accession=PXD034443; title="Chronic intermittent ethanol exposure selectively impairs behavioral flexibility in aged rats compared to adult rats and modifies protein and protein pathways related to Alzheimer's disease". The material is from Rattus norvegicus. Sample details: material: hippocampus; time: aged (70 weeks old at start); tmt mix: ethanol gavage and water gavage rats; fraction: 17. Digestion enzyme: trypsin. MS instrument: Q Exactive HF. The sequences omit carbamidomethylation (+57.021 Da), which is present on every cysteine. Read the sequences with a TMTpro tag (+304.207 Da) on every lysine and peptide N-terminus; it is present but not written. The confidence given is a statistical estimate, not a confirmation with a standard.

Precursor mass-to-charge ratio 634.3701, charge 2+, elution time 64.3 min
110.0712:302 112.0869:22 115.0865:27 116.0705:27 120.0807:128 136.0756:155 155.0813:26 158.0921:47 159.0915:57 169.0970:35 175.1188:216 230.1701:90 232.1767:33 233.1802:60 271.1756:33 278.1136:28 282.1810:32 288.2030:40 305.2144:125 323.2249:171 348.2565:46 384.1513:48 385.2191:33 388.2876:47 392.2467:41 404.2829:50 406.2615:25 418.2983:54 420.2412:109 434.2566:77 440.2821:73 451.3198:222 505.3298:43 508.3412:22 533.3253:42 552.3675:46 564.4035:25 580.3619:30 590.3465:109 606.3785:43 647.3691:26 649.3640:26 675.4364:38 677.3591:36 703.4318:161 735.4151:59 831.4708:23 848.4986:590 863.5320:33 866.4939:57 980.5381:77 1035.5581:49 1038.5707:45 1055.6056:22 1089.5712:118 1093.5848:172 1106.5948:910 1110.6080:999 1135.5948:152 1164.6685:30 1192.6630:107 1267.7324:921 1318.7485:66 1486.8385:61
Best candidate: DIGLYNLR
Certainty: very high, 99%
Molecular formula: C51[13C]7H95N13[15N]2O16 | Precursor error: -0.0 ppm | Matched intensity: 39% | Protein match: Insulin-like growth factor 1 receptor (Igf1r, P24062)
Annotation: imm. R-NH3 at 112.0869, imm. Y at 136.0756, y1-NH3 at 158.0921, y1 at 175.1188, y2-NH3 at 271.1756, y2 at 288.2030, cleaved tag at 305.2144, y3-NH3 at 385.2191, a1 at 392.2467, b1 at 420.2412, a2 at 505.3298, b2 at 533.3253, b3 at 590.3465, a4 at 675.4364, b4 at 703.4318, y6 at 735.4151, y7-NH3 at 831.4708, y7 at 848.4986, b5 at 866.4939, b6 at 980.5381, p at 1267.7324